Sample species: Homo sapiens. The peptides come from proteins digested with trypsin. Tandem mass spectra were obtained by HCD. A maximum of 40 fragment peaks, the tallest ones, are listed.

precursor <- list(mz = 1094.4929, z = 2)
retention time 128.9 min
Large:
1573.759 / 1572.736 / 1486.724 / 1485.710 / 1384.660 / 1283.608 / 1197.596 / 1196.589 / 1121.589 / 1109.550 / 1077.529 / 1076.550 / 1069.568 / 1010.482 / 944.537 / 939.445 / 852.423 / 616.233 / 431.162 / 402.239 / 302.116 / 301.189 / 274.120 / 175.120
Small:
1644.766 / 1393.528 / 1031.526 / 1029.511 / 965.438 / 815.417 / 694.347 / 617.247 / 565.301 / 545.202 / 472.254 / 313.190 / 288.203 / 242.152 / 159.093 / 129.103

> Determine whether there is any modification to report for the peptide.
None.

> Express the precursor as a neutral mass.
First m/z − 1.00728, then × 2: 2186.971 Da.

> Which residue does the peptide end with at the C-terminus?
Lysine (K)

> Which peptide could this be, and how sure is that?
DWENASTTSSVASGTEYTGPK [99%]

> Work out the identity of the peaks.
y10: 1010.482
b5: 616.233
y9: 939.445
y13: 1283.608
y14: 1384.660
a2: 274.120
y8: 852.423
y4: 402.239
b2: 302.116
y16: 1572.736
y12 M+1: 1197.596
y12: 1196.589
y3: 301.189
y15 M+1: 1486.724
y11: 1109.550
y15: 1485.710
b3: 431.162
y5: 565.301
y1-18: 129.103
b4: 545.202
W immonium: 159.093
y6: 694.347